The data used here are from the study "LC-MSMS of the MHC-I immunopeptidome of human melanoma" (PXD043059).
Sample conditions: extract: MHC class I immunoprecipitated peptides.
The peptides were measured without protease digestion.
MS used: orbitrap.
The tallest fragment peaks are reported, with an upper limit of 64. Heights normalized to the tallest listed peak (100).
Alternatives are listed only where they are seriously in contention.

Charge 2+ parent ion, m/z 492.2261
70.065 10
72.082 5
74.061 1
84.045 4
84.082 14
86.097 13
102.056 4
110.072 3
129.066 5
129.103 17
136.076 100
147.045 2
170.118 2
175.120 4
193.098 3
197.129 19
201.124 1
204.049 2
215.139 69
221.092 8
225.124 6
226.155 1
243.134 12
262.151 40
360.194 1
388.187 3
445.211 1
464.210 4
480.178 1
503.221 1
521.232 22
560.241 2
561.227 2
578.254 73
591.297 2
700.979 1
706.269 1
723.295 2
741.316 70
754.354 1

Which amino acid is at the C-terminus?
Arginine (R).

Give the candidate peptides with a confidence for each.
EIYGGSDSR (prob. 0.99)

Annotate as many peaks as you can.
84.045 (E-H2O immonium), 86.097 (L/I immonium), 102.056 (a1), 136.076 (Y immonium), 175.120 (y1), 193.098 (int. YG-CO), 215.139 (a2), 221.092 (int. YG), 225.124 (b2-H2O), 243.134 (b2), 262.151 (y2), 388.187 (b3-H2O), 445.211 (b4-H2O), 464.210 (y4), 503.221 (y5-H2O), 521.232 (y5), 560.241 (y6-H2O), 561.227 (y6-NH3), 578.254 (y6), 741.316 (y7)

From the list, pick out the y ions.
y1, y2, y4, y5, y6 and y7.